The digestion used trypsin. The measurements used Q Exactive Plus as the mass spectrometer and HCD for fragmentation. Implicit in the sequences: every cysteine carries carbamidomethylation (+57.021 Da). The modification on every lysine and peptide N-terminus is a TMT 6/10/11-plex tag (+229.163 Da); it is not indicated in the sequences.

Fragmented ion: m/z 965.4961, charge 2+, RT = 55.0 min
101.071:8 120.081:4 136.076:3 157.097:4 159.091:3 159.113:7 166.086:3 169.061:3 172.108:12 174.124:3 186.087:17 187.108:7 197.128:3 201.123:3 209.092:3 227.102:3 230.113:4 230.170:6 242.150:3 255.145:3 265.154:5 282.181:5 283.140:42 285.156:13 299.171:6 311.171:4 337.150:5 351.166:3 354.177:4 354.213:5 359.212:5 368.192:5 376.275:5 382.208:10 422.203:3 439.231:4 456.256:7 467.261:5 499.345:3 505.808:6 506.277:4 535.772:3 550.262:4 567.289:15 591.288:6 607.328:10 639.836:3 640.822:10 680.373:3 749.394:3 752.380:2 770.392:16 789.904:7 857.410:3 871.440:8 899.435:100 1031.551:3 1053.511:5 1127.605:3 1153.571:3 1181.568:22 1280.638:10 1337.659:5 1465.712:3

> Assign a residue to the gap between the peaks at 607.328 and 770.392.
The gap equals 163.064 and corresponds to tyrosine (Y), which has a residue mass of 163.063.

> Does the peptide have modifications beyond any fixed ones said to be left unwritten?
None to report.

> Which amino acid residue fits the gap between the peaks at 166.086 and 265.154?
The two peaks differ by 99.068; this matches valine (V), residue mass 99.068.

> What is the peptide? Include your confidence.
EFTYEPGQVGQLSVF (very strong)

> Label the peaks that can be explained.
166.09: y1, 265.15: y2, 1031.55: y10, 359.21: b1, 506.28: b2, 607.33: b3, 770.39: b4, 899.44: b5, 1053.51: b7, 1181.57: b8, 1280.64: b9, 1337.66: b10, 1465.71: b11, 752.38: b4-H2O, 871.44: a5, 1153.57: a8, 157.10: int. VG, 159.11: int. SV-CO, 186.09: int. GQ, 187.11: int. SV, 201.12: int. LS, 209.09: int. EP-H2O, 227.10: int. EP, 242.15: int. QL, 283.14: int. PGQ, 285.16: int. GQV, 299.17: int. GQL, 382.21: int. PGQV, 439.23: int. PGQVG, 567.29: int. PGQVGQ, 101.07: Q immonium, 120.08: F immonium, 136.08: Y immonium, 230.17: whole tag

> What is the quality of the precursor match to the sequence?
That is an error of +2.8 ppm, since the calculated m/z is 965.4934.

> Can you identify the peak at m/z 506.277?
m/z 506.277, ion b2, the first 2 residues (EF), charge 1+.